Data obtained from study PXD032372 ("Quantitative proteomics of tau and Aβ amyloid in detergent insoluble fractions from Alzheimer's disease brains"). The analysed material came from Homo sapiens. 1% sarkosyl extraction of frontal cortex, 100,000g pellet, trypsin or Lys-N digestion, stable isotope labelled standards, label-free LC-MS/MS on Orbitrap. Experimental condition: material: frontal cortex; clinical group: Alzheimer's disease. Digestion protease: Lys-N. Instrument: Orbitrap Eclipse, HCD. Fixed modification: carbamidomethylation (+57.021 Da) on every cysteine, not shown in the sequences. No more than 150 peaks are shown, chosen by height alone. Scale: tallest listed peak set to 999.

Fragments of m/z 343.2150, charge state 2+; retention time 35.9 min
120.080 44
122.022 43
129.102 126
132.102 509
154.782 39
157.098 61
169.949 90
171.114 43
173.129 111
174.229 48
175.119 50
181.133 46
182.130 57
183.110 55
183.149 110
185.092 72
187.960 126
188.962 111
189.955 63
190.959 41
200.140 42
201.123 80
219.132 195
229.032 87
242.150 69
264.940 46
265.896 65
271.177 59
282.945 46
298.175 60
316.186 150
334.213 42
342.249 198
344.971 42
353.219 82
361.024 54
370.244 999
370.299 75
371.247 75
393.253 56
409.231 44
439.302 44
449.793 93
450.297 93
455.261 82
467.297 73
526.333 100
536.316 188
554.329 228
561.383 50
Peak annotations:
370.24,b4
132.10,y1
554.33,b6
342.25,a4
219.13,y2
536.32,b6-H2O
316.19,y3
526.33,a6
353.22,b4-NH3
201.12,y2-H2O
371.25,b4 M+1
467.30,b5
185.09,int. PS
242.15,int. AAV
157.10,int. PS-CO
298.18,y3-H2O
271.18,b3
182.13,b2-H2O
183.11,b2-NH3
439.30,a5
171.11,int. AV
200.14,b2
334.21,p-H2O²⁺
Proposed sequence: KAAVPSI - 99%
Modifications: none
Calculated mass: 684.4170 Da
Error: -2.3 ppm
Matched intensity: 65%
Organism: Homo sapiens
Observed mass: 684.415 Da